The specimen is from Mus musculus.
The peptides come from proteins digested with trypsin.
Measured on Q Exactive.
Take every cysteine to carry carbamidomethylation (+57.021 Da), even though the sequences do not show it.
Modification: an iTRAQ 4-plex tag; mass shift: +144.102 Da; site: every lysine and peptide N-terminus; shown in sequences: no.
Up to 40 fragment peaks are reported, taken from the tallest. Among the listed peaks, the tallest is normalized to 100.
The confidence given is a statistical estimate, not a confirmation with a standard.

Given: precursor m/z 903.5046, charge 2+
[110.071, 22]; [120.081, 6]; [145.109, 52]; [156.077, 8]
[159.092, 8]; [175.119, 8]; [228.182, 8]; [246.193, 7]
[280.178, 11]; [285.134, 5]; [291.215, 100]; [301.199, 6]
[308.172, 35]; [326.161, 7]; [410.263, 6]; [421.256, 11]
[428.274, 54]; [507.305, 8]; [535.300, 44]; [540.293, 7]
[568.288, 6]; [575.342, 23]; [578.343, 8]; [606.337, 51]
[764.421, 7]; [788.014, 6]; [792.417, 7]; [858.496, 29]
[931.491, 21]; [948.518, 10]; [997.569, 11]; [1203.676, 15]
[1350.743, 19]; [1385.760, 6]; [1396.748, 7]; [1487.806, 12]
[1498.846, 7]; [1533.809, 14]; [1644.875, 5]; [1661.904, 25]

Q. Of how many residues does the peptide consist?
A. The peptide is 12 residues long.

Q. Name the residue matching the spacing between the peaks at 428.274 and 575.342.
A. The step is 147.068; phenylalanine (F) has residue mass 147.068 and matches it.

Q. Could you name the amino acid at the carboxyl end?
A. Lysine (K).

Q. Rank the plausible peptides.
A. YLNAWRPSVFHK (firm)

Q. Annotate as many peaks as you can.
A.
* 110.071 = Imm-H
* 120.081 = Imm-F
* 145.109 = intact tag
* 159.092 = Imm-W
* 280.178 = a1
* 285.134 = int. FH
* 291.215 = y1
* 308.172 = b1
* 410.263 = y2-H2O
* 421.256 = b2
* 428.274 = y2
* 507.305 = a3
* 535.300 = b3
* 568.288 = int. PSVFH
* 575.342 = y3
* 578.343 = a4
* 606.337 = b4
* 764.421 = a5
* 792.417 = b5
* 858.496 = y6
* 931.491 = b6-NH3
* 948.518 = b6
* 997.569 = y7-NH3
* 1385.760 = y10
* 1498.846 = y11